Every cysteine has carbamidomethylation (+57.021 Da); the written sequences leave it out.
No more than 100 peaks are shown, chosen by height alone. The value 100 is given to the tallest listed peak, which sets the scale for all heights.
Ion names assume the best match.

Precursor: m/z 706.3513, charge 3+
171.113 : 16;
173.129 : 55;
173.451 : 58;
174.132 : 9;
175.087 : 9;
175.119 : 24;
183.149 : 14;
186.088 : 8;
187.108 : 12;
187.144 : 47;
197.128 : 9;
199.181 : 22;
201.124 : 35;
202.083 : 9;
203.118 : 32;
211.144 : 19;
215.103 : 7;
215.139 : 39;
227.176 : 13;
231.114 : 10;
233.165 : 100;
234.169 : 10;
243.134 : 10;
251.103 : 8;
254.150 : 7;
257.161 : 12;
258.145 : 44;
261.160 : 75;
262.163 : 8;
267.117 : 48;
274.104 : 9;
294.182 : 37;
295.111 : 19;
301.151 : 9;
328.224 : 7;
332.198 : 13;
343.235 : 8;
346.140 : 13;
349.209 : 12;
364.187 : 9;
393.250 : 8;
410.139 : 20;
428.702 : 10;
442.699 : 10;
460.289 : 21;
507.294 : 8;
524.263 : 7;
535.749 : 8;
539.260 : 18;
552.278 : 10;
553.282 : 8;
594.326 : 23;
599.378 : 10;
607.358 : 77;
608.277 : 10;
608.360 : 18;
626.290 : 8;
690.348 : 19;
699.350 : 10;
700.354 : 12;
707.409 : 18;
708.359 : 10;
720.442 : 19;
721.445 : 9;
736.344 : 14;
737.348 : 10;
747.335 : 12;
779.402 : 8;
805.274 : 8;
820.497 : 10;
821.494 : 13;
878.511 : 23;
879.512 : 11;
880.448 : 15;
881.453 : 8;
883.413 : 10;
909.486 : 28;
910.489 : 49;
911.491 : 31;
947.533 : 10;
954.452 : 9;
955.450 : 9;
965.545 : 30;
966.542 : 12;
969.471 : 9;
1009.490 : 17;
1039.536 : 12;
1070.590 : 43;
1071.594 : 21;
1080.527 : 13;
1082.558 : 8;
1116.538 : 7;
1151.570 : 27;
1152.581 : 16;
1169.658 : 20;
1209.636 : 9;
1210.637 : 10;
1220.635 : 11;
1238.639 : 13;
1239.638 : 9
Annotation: y2 +FK = 294.18, y3 +V = 393.25, y3^2 = 197.13, y4 +N = 507.29, y4^2 = 254.15, y5 +S = 594.33, y7 +LI = 820.50, y9 +SY = 1070.59, y10 +V = 1169.66, b2 +M(ox)F = 295.11, b3 +D = 410.14, y8-H2O = 965.55, b2-CH4SO = 231.11, b3-CH4SO = 346.14, b7-CH4SO = 747.34, a2 = 267.12, p-H2O^3 = 700.35, y8-H2O M+1 = 966.54, y9 M+1 = 1071.59
Candidate: M(ox)FDVSNTHVSYLISNVFK [almost certain]
Modified residues: oxidation on M1 | Formula: C96H145N23O29S | Theoretical neutral mass: 2116.0299 Da | Precursor mass error: +1.0 ppm | Share of listed intensity explained: 20% | Measured neutral mass: 2116.032 Da | Order taken from the database: M1-F2, V4-H8, S10-Y11, F17-K18
Likely co-fragmented peptide: LFISANAYSGESGTIFSVVR (3+), giving y1 = 175.12, b2 = 261.16, y4 = 460.29, y5 = 607.36, y6 = 720.44, y7 = 821.49, y8 = 878.51, y12 = 1238.64

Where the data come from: organism=Fusobacterium nucleatum subsp. nucleatum ATCC 23726. The sample: strain: ATCC 23726; material: cells; genome: NZ_CP028109.1. Enzyme used for proteolysis: trypsin. Acquired on Orbitrap Fusion with HCD.